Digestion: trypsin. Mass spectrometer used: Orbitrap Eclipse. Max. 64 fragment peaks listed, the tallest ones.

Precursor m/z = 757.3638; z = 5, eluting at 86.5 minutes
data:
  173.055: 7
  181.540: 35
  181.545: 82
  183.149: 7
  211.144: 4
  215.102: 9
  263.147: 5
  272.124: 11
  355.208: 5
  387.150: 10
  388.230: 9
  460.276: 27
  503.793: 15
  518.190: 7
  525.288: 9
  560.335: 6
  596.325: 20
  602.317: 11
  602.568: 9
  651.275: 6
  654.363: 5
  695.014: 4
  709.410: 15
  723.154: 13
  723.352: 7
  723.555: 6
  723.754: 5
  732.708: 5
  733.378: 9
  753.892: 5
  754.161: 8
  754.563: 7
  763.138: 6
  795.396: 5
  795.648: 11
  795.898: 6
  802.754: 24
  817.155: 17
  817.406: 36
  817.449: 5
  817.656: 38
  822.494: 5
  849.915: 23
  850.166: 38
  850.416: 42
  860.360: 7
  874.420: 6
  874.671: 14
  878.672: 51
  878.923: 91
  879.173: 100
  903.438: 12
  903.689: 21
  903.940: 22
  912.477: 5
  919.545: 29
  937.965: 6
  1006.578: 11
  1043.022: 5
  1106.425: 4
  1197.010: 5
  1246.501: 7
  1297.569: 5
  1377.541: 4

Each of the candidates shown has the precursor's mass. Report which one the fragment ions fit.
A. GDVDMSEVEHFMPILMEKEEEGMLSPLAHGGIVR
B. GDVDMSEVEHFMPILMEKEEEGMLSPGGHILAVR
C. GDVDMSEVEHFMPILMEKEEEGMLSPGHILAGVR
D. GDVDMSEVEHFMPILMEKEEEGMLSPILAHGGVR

D, namely GDVDMSEVEHFMPILMEKEEEGMLSPILAHGGVR. Matched ions (b and y): 18 for A, 16 for B, 16 for C and 22 for D.

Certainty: 0.99
What each peak is:
173.06 → b2
263.15 → y5(2+)
272.12 → b3
355.21 → y7(2+)
387.15 → b4
388.23 → y4
460.28 → y9(2+)
503.79 → y10(2+)
518.19 → b5
525.29 → y5
560.34 → y11(2+)
596.33 → y6
654.36 → y13(2+)
695.01 → y19(3+)
709.41 → y7
732.71 → y20(3+)
802.75 → y22(3+)
822.49 → y8
919.55 → y9
1006.58 → y10
1246.50 → b11
1377.54 → b12